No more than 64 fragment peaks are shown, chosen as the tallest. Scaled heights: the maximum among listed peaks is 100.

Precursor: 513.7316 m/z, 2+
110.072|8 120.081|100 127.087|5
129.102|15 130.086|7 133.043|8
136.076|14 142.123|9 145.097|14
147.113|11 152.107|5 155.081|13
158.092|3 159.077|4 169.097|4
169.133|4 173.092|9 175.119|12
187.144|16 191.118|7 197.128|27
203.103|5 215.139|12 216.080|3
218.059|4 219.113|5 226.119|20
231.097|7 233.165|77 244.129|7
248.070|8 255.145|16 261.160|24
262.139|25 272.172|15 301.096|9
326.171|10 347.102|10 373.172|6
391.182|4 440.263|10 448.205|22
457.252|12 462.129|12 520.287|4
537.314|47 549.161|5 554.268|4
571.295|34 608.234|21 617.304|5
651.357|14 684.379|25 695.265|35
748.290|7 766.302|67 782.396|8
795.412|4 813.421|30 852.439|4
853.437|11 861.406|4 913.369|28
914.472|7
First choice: IFASC(+57.02)GEDK (prob. 0.99)
PTMs: carbamidomethylation on C5; Chemical formula: C43H67N11O16S; Calculated mass: 1025.4488 Da; Precursor mass error: -0.1 ppm; Matched intensity: 52%; Bond coverage: 8 of 8; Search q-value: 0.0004; Measured neutral mass: 1025.449 Da; Residues the ladder does not order: none
Fragment matches:
| m/z | ion |
|---|---|
| 147.113 | y(1) |
| 262.139 | y(2) |
| 391.182 | y(3) |
| 448.205 | y(4) |
| 608.234 | y(5) |
| 695.265 | y(6) |
| 766.302 | y(7) |
| 913.369 | y(8) |
| 261.160 | b(2) |
| 129.102 | y(1)-H2O |
| 130.086 | y(1)-NH3 |
| 244.129 | y(2)-H2O |
| 373.172 | y(3)-H2O |
| 748.290 | y(7)-H2O |
| 233.165 | a(2) |
| 159.077 | int. AS |
| 191.118 | int. FA-CO |
| 218.059 | int. C(+57.02)G |
| 219.113 | int. FA |
| 248.070 | int. SC(+57.02) |
| 347.102 | int. C(+57.02)GE |
| 462.129 | int. C(+57.02)GED |
| 120.081 | imm. F |
| 133.043 | imm. C(cam) |

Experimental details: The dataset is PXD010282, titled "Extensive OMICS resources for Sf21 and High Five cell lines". The study covers Spodoptera frugiperda and Trichoplusia ni. Sample conditions: strain: Sf21; material: cells; extract: tryptic peptides, high pH reversed-phase prefractionated; method: MaxQuant Andromeda peak list, HCD FTMS. Proteolysis: trypsin. Fragment peaks have been charge-reduced to 1+ wherever their charge could be determined.